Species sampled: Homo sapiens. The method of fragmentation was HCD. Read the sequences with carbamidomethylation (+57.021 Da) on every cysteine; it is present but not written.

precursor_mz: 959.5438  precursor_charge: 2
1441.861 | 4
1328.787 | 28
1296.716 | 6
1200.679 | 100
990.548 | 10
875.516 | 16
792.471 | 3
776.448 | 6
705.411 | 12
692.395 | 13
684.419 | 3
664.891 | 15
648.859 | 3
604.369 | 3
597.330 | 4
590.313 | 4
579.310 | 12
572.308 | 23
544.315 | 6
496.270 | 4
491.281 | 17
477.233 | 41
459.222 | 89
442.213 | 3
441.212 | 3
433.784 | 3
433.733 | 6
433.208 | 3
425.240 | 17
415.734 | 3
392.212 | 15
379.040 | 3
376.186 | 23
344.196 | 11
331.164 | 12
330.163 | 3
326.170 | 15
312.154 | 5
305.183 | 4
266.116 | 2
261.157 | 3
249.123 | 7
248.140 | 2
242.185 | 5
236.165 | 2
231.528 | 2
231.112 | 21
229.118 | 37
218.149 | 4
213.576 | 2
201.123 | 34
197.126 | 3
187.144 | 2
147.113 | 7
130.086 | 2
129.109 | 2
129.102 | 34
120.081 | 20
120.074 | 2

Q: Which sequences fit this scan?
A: DLFTIKPLDVATIVSSAK
ID confidence: 0.99

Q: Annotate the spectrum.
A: 120.081 (immonium F), 129.102 (y1-H2O), 130.086 (y1-NH3), 147.113 (y1), 201.123 (a2), 218.149 (y2), 229.118 (b2), 231.112 (int. FT-H2O), 242.185 (int. IK), 249.123 (int. FT), 261.157 (int. LF), 305.183 (y3), 326.170 (int. PLD), 376.186 (b3), 392.212 (y4), 425.240 (int. PLDV), 459.222 (b4-H2O), 477.233 (b4), 491.281 (y5), 572.308 (b5-H2O), 590.313 (b5), 604.369 (y6), 648.859 (b12-H2O++), 664.891 (y13++), 705.411 (y7), 776.448 (y8), 875.516 (y9), 990.548 (y10), 1200.679 (y12), 1296.716 (b12-H2O), 1328.787 (y13), 1441.861 (y14)

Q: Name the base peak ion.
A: You are looking at y12 at m/z 1200.679, which corresponds to the last 12 residues (PLDVATIVSSAK), charge 1+.

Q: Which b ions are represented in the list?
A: b2, b3, b4 and b5.

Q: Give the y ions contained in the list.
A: y1, y2, y3, y4, y5, y6, y7, y8, y9, y10, y12, y13 and y14.